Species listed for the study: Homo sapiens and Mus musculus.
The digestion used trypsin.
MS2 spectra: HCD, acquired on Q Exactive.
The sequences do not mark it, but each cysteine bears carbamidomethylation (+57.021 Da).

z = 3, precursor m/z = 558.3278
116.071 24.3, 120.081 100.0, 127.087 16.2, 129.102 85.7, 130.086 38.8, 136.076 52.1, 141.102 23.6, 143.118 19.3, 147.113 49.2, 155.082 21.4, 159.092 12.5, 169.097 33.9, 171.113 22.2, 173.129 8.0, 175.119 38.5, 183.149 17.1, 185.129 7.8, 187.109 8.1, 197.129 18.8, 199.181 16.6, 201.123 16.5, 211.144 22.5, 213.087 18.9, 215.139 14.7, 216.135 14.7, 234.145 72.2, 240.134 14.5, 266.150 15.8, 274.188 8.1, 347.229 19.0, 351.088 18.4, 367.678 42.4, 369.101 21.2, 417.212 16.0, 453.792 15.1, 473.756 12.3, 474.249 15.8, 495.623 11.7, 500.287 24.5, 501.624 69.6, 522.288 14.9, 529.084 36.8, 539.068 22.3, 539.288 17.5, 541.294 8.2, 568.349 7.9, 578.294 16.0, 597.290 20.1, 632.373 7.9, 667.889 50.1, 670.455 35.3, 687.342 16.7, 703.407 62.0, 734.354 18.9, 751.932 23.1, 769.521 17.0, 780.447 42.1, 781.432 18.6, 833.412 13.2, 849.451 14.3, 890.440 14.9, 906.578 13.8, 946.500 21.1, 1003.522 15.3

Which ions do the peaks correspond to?
| m/z | ion |
|---|---|
| 147.113 | y1 +K |
| 234.145 | y2 +S |
| 347.229 | y3 +I |
| 670.455 | y6 +IPL |
| 769.521 | y7 +V |
| 906.578 | y8 +H |
| 453.792 | y8²⁺ |
| 632.373 | y11²⁺ +EID |
| 667.889 | y12²⁺ +A |
| 703.407 | y13²⁺ +A |
| 751.932 | y14²⁺ +P |
| 501.624 | y14³⁺ |
| 780.447 | y15²⁺ +G |
| 171.113 | b2 +LG |
| 539.288 | b6 |
| 1003.522 | b10 |
| 129.102 | y1-H2O |
| 130.086 | y1-NH3 |
| 216.135 | y2-H2O |
| 143.118 | a2 |
| 240.134 | int. PAA |
| 597.290 | int. PAAEID |

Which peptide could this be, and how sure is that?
{"LGPAAEIDHVIPLISK": "very strong"}